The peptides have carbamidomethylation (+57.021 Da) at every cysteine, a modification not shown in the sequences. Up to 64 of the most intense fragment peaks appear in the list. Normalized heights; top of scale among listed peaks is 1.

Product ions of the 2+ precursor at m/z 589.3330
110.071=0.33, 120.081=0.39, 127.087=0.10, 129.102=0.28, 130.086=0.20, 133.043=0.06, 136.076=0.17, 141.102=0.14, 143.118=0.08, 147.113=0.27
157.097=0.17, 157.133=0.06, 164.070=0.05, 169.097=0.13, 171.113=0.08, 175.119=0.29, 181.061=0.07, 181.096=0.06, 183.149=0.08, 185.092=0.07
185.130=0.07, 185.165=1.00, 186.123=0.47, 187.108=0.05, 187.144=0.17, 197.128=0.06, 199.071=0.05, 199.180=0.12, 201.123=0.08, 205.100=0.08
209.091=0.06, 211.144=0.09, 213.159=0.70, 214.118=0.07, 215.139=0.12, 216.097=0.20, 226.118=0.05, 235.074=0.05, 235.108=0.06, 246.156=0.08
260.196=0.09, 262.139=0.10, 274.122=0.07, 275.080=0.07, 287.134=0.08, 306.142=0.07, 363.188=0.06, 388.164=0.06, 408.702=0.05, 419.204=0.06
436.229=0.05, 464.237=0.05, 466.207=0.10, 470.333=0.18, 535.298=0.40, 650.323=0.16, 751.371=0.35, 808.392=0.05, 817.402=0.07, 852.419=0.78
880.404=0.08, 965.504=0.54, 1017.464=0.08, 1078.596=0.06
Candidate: VLITTDVW(+3.99)AR
Conf.: very likely
Theoretical neutral mass: 1176.6503 Da; Precursor mass error: +1.0 ppm; Share of listed intensity explained: 46%; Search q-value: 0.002; Observed mass: 1176.651 Da; Order not fixed by the main ion series: none
Marked peaks:
110.071=0.33 n/a, 120.081=0.39 n/a, 127.087=0.10 n/a, 129.102=0.28 n/a, 130.086=0.20 n/a, 133.043=0.06 n/a, 136.076=0.17 n/a, 141.102=0.14 n/a, 143.118=0.08 n/a, 147.113=0.27 n/a
157.097=0.17 n/a, 157.133=0.06 n/a, 164.070=0.05 n/a, 169.097=0.13 n/a, 171.113=0.08 n/a, 175.119=0.29 y(1), 181.061=0.07 n/a, 181.096=0.06 n/a, 183.149=0.08 n/a, 185.092=0.07 n/a
185.130=0.07 n/a, 185.165=1.00 a(2), 186.123=0.47 n/a, 187.108=0.05 n/a, 187.144=0.17 internal IT-CO, 197.128=0.06 internal IT-H2O, 199.071=0.05 n/a, 199.180=0.12 n/a, 201.123=0.08 n/a, 205.100=0.08 n/a
209.091=0.06 n/a, 211.144=0.09 n/a, 213.159=0.70 b(2), 214.118=0.07 n/a, 215.139=0.12 internal IT, 216.097=0.20 n/a, 226.118=0.05 n/a, 235.074=0.05 n/a, 235.108=0.06 n/a, 246.156=0.08 y(2)
260.196=0.09 n/a, 262.139=0.10 n/a, 274.122=0.07 n/a, 275.080=0.07 n/a, 287.134=0.08 n/a, 306.142=0.07 n/a, 363.188=0.06 n/a, 388.164=0.06 n/a, 408.702=0.05 n/a, 419.204=0.06 y(3)-NH3
436.229=0.05 y(3), 464.237=0.05 n/a, 466.207=0.10 n/a, 470.333=0.18 n/a, 535.298=0.40 y(4), 650.323=0.16 y(5), 751.371=0.35 y(6), 808.392=0.05 n/a, 817.402=0.07 n/a, 852.419=0.78 y(7)
880.404=0.08 n/a, 965.504=0.54 y(8), 1017.464=0.08 n/a, 1078.596=0.06 y(9)

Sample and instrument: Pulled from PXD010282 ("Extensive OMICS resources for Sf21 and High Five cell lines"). Species in the dataset: Spodoptera frugiperda and Trichoplusia ni. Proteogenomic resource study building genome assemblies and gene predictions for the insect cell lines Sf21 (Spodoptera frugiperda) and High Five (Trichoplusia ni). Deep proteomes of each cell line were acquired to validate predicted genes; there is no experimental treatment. The sample: strain: Sf21; material: cells; extract: tryptic peptides, high pH reversed-phase prefractionated; method: MaxQuant Andromeda peak list, HCD FTMS. The digesting enzyme was trypsin. The peak lists were processed by MaxQuant, which moves fragments of known charge to their 1+ m/z.